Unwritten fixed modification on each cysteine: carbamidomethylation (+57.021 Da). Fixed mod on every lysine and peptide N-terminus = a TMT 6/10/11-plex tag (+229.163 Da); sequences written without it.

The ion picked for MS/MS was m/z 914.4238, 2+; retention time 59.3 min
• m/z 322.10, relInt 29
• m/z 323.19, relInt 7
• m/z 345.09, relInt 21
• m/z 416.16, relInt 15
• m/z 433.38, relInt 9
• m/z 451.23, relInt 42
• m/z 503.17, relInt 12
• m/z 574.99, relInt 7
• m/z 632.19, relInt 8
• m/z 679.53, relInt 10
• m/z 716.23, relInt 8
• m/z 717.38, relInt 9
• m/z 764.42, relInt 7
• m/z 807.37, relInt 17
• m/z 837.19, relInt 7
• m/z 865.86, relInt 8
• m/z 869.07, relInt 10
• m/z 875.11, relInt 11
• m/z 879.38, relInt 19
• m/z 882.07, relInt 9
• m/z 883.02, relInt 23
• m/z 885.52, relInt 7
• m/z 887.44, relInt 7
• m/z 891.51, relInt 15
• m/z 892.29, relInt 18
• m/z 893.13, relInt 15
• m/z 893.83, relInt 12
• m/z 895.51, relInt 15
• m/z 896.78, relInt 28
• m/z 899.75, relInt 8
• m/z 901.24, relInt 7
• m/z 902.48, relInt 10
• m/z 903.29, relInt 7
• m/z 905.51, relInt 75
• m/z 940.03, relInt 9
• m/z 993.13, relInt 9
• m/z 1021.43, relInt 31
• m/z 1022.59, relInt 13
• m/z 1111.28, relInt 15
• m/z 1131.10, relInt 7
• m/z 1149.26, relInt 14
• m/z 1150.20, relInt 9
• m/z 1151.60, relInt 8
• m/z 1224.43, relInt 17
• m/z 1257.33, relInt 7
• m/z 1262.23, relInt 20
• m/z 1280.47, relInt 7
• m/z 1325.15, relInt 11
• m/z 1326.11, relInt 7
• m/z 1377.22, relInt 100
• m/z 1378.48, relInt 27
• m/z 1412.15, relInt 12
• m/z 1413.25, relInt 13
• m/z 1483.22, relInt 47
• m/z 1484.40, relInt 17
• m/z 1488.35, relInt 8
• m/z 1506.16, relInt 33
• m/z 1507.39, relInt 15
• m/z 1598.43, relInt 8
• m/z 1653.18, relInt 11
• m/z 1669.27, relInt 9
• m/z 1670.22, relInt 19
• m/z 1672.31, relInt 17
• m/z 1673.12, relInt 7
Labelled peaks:
322.10: y2
451.23: y3
807.37: y6
1224.43: y9
1483.22: y12
345.09: b1
416.16: b2
503.17: b3
764.42: b5
892.29: b6
1021.43: b7
1149.26: b8
1377.22: b10
1488.35: b11-H2O
905.51: precursor-H2O++
1022.59: b7 M+1
1150.20: b8 M+1
1484.40: y12 M+1
ID: DASTCQEQLDEFR
Match confidence: 99%
Calculated monoisotopic mass: 1826.8308 Da
Error: +1.2 ppm
Cleavages seen: 10 of 12
Protein match: Microtubule-actin cross-linking factor 1, isoforms 1/2/3/4 (Macf1, Q9QXZ0)
Species: Mus musculus
Precursor neutral mass: 1826.833 Da
Residues whose order the peaks leave open: L9-D10, F12-R13

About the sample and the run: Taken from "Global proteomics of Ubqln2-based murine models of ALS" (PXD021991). Organisms in this study: Homo sapiens and Mus musculus. Experimental condition: material: hippocampus; tmt channels: Ubqln2 knockout and wild type littermates mixed; method: TMT10-plex SPS-MS3, Orbitrap Fusion; fraction: 4. Digestion protease: trypsin. MS/MS fragmentation: CID. MS2 resolution: low (0.5 m/z tolerance).